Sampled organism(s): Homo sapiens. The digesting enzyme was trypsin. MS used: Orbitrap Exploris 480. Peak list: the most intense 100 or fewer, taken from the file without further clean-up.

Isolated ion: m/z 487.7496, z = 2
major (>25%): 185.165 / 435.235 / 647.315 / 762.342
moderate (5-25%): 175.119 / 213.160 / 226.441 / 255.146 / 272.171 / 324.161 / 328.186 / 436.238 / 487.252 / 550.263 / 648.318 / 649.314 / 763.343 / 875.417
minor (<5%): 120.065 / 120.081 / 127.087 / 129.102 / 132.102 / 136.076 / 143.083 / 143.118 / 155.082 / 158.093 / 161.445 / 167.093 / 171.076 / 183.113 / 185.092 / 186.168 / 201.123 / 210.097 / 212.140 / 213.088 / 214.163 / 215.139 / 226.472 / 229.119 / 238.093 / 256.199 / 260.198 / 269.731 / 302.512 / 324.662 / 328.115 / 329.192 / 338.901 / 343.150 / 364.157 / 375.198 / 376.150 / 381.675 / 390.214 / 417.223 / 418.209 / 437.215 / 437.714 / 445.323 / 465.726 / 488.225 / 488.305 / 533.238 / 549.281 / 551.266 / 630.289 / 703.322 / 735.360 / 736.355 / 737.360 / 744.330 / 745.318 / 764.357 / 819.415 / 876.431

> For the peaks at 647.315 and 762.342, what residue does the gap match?
gap=115.027; residue=aspartate (D); residue mass=115.027

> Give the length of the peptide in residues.
It contains 8 residues.

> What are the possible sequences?
VLDPDYPR
How sure: very high, 99%

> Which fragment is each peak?
647.315 y5, 185.165 a2, 435.235 y3, 762.342 y6, 648.318 y5 isotope, 213.160 b2, 324.161 y5^2+, 550.263 y4, 763.343 y6 isotope, 255.146 y2-17, 272.171 y2, 328.186 b3, 875.417 y7, 436.238 y3 isotope, 175.119 y1, 324.662 y5^2+ isotope, 136.076 Y immonium, 186.168 a2 isotope, 213.088 internal DP, 229.119 internal LD, 185.092 internal DP-28, 201.123 internal LD-28, 630.289 y5-17, 551.266 y4 isotope, 328.115 internal DPD, 381.675 y6^2+, 745.318 y6-17, 418.209 y3-17, 376.150 internal PDY, 533.238 y4-17, 744.330 y6-18, 214.163 b2 isotope, 158.093 y1-17, 329.192 b3 isotope, 417.223 y3-18

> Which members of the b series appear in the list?
b2 and b3.

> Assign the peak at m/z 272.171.
The peak at m/z 272.171 belongs to y2, i.e. the last 2 residues (PR), charge 1+.

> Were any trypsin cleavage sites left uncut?
There are none.

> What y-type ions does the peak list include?
y1, y2, y3, y4, y5, y6 and y7.